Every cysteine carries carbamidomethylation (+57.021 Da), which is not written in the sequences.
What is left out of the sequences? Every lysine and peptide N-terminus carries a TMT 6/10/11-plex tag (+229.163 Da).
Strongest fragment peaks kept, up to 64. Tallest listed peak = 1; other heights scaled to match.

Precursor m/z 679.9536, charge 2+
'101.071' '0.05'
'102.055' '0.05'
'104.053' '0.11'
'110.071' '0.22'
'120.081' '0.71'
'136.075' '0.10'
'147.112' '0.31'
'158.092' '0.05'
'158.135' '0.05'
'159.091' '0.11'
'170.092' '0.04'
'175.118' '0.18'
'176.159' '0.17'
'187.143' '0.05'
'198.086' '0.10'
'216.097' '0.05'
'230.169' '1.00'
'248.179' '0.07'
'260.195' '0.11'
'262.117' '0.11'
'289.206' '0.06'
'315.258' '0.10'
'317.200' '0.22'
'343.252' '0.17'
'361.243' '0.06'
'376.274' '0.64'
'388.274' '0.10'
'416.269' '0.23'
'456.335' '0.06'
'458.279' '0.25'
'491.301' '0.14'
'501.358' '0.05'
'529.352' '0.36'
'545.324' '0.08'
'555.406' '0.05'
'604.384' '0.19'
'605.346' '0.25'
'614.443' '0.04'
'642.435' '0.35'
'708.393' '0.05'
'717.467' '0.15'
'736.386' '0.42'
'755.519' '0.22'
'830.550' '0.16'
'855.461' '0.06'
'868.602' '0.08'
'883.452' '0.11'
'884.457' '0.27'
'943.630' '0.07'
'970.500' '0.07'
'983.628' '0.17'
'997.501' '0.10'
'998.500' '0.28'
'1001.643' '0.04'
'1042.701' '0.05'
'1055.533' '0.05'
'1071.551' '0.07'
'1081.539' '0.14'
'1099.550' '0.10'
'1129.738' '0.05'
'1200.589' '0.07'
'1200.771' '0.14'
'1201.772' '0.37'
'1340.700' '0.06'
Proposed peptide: SVLLILDK (good, 85%); else SVLLLLDK (speculative, 15%)
Molecular formula: C58[13C]8H117N11[15N]2O16
Precursor mass error: -1.8 ppm
Intensity explained: 41%
Bonds covered: 7 of 7
Observed mass: 1357.893 Da
Fragment ions for the first candidate: tag ion at 230.169 | y1 at 376.274 | b3 at 529.352 | b4 at 642.435 | b2 at 416.269 | b5 at 755.519 | b1 at 317.200 | y3 at 604.384 | b7 at 983.628 | y5 at 830.550 | y4 at 717.467 | y2 at 491.301 | a2 at 388.274 | b6 at 868.602 | y6 at 943.630 | a1 at 289.206 | y7 at 1042.701 | a3 at 501.358 | a4 at 614.443

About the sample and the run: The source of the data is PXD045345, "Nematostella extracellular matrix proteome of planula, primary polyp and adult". Species sampled: Nematostella vectensis. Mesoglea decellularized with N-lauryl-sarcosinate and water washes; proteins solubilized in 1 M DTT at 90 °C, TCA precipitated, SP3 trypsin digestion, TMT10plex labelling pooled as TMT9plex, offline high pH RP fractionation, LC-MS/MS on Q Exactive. Conditions of this sample: material: decellularized mesoglea (extracellular matrix). Proteins were subjected to digestion with trypsin. The instrument in this experiment was Q Exactive.